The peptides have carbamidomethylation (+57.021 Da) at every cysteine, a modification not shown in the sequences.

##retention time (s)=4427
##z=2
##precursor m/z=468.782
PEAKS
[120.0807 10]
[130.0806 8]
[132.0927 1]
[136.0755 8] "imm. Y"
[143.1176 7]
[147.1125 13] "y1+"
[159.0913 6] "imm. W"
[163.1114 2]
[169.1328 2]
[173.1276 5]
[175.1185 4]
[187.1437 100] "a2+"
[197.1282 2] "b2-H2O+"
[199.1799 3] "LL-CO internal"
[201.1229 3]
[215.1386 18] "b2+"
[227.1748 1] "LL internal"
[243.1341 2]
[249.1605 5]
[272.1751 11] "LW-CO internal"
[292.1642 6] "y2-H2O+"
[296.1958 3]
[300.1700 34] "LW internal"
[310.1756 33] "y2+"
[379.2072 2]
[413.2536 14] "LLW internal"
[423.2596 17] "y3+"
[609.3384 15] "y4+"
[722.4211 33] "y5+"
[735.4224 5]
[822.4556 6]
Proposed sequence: TLLWLYK
ID confidence: very strong, 99%
Modifications: none
Elemental formula: C48H73N9O10
Intensity explained: 83%
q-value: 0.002
Protein: Elongation factor 1-gamma (Eef1g, Q9D8N0)
Position in protein: 167-173
Cleavage: one end was not made by the enzyme
Residues whose order the peaks leave open: T1-L2

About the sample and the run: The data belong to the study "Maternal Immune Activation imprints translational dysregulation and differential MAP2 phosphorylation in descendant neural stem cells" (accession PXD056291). Biological source: Mus musculus. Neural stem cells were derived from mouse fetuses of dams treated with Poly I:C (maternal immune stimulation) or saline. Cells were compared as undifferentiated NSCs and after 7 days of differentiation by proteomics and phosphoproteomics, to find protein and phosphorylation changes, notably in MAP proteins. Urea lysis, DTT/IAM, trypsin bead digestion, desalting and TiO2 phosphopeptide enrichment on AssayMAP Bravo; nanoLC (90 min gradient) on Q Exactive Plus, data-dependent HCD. Experimental condition: material: neural stem cell line from fetal forebrain. Digestion was done with trypsin.